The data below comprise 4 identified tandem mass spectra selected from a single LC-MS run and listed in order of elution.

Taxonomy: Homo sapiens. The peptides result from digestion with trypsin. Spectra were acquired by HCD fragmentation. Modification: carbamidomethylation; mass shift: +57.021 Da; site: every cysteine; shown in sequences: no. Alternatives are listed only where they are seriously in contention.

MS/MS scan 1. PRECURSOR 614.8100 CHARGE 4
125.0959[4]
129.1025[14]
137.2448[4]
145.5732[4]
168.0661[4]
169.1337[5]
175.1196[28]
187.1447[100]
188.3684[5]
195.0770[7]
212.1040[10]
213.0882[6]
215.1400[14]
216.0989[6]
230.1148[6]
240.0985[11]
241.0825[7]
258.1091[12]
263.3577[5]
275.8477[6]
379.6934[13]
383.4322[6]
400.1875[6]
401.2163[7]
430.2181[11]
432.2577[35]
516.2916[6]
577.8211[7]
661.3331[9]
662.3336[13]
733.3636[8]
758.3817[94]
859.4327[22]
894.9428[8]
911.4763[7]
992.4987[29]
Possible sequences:
1. TLQEPVARPSGASSSQTPNDKER isolated at M+1 [0.85]
What each peak is: y1 = 175.1196, a2 = 187.1447, int PN = 212.1040, b2 = 215.1400, int SQ = 216.0989, int QT = 230.1148, int QE-H2O = 240.0985, int QE = 258.1091, y6(2+) = 379.6934, y7(2+) = 430.2181, y3 = 432.2577, y5 = 661.3331, y5 iso1 = 662.3336, y6 = 758.3817, y7 = 859.4327, y19(2+) = 992.4987

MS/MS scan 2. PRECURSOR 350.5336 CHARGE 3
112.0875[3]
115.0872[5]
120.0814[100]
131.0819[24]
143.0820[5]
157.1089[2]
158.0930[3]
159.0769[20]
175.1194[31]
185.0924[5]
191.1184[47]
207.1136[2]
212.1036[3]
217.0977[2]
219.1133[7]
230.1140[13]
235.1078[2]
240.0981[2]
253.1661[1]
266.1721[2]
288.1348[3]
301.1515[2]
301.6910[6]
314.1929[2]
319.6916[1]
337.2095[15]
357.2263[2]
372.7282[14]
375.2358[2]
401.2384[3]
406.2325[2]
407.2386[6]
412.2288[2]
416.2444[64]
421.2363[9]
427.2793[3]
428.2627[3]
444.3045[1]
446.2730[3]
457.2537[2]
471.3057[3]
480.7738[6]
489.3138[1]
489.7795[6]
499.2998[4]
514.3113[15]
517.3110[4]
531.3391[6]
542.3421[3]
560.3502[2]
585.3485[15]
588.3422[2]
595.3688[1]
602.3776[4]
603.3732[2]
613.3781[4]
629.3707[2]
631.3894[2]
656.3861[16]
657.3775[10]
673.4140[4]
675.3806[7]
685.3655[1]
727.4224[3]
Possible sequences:
1. AFSAAASLRR [0.99]
What each peak is: immonium R-NH3 = 112.0875, int AA-CO = 115.0872, immonium F = 120.0814, int SA-CO = 131.0819, int AA = 143.0820, y1-H2O = 157.1089, y1-NH3 = 158.0930, int SA = 159.0769, y1 = 175.1194, a2 = 191.1184, int FS-CO = 207.1136, int SAA-H2O = 212.1036, int FS-H2O = 217.0977, b2 = 219.1133, int SAA = 230.1140, int FS = 235.1078, y4(2+) = 266.1721, b3-H2O = 288.1348, int SAAA = 301.1515, y5(2+) = 301.6910, y2-NH3 = 314.1929, y6(2+) = 337.2095, int SLR = 357.2263, y7(2+) = 372.7282, y8-H2O(2+) = 407.2386, y8(2+) = 416.2444, y3-NH3 = 427.2793, int ASLR = 428.2627, y3 = 444.3045, y9-H2O(2+) = 480.7738, y9(2+) = 489.7795, y4-NH3 = 514.3113, y4 = 531.3391, y5-NH3 = 585.3485, y5 = 602.3776, y6-NH3 = 656.3861, y6 = 673.4140, y7-NH3 = 727.4224

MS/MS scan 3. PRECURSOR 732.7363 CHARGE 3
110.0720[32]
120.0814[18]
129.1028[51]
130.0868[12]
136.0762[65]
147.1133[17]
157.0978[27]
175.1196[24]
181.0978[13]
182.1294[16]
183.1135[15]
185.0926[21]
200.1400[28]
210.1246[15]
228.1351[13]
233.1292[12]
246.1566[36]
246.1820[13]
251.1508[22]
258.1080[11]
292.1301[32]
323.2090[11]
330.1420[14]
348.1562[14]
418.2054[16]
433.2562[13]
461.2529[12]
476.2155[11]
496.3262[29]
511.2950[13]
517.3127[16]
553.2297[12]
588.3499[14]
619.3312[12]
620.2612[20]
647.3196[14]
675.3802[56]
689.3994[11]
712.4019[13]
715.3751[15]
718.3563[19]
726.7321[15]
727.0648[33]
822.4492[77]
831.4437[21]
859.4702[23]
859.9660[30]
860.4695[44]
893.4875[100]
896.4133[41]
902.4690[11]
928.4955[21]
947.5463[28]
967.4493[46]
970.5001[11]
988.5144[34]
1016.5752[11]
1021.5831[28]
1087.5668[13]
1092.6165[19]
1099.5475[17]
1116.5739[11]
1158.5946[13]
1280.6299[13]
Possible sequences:
1. QVLHGEALAGQAKAFSAAASLR [0.99]
What each peak is: immonium H = 110.0720, immonium F = 120.0814, y1 = 175.1196, a2 = 200.1400, b2-H2O = 210.1246, b2 = 228.1351, int LH = 251.1508, int GEA = 258.1080, b3-H2O = 323.2090, b4-NH3 = 461.2529, y10(2+) = 511.2950, y5 = 517.3127, y6 = 588.3499, y19(3+) = 619.3312, b6-NH3 = 647.3196, y7 = 675.3802, b7-NH3 = 718.3563, prec-H2O(3+) = 726.7321, prec-NH3(3+) = 727.0648, y8 = 822.4492, y18(2+) = 859.9660, y18(2+) iso1 = 860.4695, y9 = 893.4875, b9-NH3 = 902.4690, y19(2+) = 928.4955, y10 = 1021.5831, b11-NH3 = 1087.5668, y11 = 1092.6165, b12-NH3 = 1158.5946

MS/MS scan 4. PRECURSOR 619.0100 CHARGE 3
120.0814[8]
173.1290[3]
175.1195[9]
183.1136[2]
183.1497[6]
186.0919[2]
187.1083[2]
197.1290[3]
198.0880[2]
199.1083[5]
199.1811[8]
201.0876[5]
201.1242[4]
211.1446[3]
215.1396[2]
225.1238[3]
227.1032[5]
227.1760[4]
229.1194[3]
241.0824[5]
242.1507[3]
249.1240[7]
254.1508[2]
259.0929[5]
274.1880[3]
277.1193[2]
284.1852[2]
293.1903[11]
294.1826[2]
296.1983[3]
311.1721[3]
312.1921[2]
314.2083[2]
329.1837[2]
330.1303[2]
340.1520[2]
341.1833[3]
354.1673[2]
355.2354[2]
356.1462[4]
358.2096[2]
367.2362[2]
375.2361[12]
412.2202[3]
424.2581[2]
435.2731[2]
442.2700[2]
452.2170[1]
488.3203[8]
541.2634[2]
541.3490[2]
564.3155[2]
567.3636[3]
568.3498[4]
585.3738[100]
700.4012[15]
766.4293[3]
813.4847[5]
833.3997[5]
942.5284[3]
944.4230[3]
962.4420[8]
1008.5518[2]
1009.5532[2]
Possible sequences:
1. ILQSLSAAQ[Deamidated]ELDPLTVR [0.90]
2. ILQSLSAAQELDPLTVR isolated at M+1 [0.10]
A deamidated peptide is hard to tell from a heavier isotope of the unmodified one.
What each peak is for the leading candidate: int SL-CO = 173.1290, y1 = 175.1195, int SL-H2O = 183.1136, int PL-CO = 183.1497, int LT-H2O = 197.1290, a2 = 199.1811, int AQ[Deamidated] = 201.0876, int SL = 201.1242, int PL = 211.1446, int LT = 215.1396, b2 = 227.1760, int LD = 229.1194, int Q[Deamidated]E-H2O = 241.0824, int LQ = 242.1507, int Q[Deamidated]E = 259.0929, y2 = 274.1880, y5-H2O(2+) = 284.1852, y5(2+) = 293.1903, int PLT-H2O = 294.1826, int LTV-H2O = 296.1983, int LQS-H2O = 311.1721, int PLT = 312.1921, int LTV = 314.2083, int LQS = 329.1837, int AQ[Deamidated]E = 330.1303, b3 = 355.2354, y3-NH3 = 358.2096, y3 = 375.2361, b4-H2O = 424.2581, b4 = 442.2700, y4 = 488.3203, y5-H2O = 567.3636, y5-NH3 = 568.3498, y5 = 585.3738, y6 = 700.4012, y7 = 813.4847, y8 = 942.5284